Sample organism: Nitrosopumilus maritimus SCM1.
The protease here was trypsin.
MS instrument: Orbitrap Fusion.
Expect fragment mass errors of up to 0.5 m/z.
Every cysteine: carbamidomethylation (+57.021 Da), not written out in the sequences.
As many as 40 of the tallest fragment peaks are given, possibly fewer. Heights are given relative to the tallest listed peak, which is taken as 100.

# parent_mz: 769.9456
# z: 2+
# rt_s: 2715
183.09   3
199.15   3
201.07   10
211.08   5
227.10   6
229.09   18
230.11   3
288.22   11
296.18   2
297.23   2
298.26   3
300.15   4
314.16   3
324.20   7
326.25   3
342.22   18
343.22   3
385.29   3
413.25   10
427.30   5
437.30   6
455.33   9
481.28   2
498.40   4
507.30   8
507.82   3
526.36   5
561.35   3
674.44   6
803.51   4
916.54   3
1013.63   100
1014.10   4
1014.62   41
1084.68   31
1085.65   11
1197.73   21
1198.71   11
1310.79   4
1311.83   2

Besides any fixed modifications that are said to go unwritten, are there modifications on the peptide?
No modification to report.

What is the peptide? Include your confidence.
EVILAPLEITGDLR (firm)

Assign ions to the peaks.
201.07 [a2]; 211.08 [b2-H2O]; 229.09 [b2]; 288.22 [y2]; 314.16 [a3]; 324.20 [b3-H2O]; 342.22 [b3]; 385.29 [y3-H2O]; 427.30 [a4]; 437.30 [b4-H2O]; 455.33 [b4]; 498.40 [a5]; 507.30 [y9++]; 526.36 [b5]; 561.35 [y5]; 674.44 [y6]; 803.51 [y7]; 916.54 [y8]; 1013.63 [y9]; 1084.68 [y10]; 1085.65 [y10 iso1]; 1197.73 [y11]; 1198.71 [y11 iso1]; 1310.79 [y12]; 1311.83 [y12 iso1]

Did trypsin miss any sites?
No missed sites.

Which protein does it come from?
30S ribosomal protein S9 (Nmar_0425, A9A5C2), residues 46 to 59.

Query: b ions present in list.
b2, b3, b4 and b5.

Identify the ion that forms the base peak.
The signal at m/z 1013.63 is annotated y9: the last 9 residues (PLEITGDLR), charge 1+.